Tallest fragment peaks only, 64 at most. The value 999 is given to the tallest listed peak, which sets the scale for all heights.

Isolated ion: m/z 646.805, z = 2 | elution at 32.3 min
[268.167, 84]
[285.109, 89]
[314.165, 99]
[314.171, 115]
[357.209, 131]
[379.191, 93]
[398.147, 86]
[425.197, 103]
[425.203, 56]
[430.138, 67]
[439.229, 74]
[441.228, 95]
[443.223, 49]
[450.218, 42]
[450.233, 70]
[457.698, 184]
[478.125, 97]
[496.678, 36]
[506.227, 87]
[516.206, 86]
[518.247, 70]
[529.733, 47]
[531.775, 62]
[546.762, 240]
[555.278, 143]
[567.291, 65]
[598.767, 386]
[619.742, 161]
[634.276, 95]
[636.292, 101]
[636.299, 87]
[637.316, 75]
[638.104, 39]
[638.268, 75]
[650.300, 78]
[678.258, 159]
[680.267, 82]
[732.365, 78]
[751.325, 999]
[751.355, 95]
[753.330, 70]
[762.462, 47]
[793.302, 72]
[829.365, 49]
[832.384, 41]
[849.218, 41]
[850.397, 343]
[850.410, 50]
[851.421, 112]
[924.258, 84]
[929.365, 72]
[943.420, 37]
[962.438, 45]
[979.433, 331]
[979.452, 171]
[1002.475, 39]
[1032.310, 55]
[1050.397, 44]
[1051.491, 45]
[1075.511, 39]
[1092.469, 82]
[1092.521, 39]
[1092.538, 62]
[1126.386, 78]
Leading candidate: EALEVDWSSEK (99%)
Mods: none
Chemical formula: C56H85N13O22
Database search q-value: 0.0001
From protein: SUMO-activating enzyme subunit 1 (SAE1, Q9UBE0)
Fragment matches: 314.17 (b3+), 425.20 (b4-H2O+), 450.22 (y4+), 546.76 (y9++), 636.30 (y5+), 751.33 (y6+), 832.38 (y7-H2O+), 850.40 (y7+), 979.43 (y8+), 1092.52 (y9+)

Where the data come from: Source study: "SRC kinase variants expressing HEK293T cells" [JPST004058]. Source organism: Homo sapiens. Enzymatic digestion was performed using trypsin.